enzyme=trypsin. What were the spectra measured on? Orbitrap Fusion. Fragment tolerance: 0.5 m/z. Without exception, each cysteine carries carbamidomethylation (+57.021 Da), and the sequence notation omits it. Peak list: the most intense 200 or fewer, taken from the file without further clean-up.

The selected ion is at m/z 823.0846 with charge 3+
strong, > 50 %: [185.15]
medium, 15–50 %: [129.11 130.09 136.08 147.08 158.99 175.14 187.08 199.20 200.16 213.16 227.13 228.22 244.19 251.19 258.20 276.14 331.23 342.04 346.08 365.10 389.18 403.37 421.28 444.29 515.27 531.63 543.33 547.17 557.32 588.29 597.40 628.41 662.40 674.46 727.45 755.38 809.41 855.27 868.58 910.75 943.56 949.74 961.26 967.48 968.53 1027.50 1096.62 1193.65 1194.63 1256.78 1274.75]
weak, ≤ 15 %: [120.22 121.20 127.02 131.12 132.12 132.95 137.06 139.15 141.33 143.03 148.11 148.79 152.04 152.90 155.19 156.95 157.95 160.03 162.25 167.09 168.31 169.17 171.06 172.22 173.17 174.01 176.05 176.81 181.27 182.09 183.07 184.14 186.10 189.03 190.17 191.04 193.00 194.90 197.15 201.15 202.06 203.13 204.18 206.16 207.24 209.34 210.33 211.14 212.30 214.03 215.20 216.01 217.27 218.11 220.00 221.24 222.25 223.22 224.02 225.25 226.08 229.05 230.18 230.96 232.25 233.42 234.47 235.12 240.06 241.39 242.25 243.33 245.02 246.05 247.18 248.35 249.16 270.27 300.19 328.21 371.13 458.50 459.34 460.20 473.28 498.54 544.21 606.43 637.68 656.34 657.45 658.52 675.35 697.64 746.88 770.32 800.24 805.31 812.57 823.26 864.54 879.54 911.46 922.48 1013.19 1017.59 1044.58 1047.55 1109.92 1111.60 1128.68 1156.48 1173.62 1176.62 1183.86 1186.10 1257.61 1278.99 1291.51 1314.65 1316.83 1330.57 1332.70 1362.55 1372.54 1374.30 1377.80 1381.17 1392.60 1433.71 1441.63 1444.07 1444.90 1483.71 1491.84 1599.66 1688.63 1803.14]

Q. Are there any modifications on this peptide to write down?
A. None to report.

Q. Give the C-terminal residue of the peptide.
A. Lysine, symbol K.

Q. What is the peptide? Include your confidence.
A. VIYELHIGTFTPEGTFDSAIEK
Probability: 99%

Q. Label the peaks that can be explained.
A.
ion	m/z
F immonium	120.22
y1-H2O	129.11
Y immonium	136.08
y1	147.08
a2	185.15
b2	213.16
y2	276.14
y3	389.18
y4	460.20
y5	547.17
y11++	597.40
y6	662.40
a6	727.45
b6	755.38
y7	809.41
b7	868.58
b17++	961.26
y9	967.48
y9 isotope	968.53
b20++ or y10	1096.62
b10	1173.62
y11	1193.65
y11 isotope	1194.63
b11	1274.75
y13	1441.63
y15	1599.66

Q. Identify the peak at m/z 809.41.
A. m/z 809.41 is due to y7, that is, the last 7 residues (FDSAIEK), charge 1+.

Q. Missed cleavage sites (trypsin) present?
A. Count: 0.

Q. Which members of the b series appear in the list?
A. b2, b6, b7, b10, b11 and b17.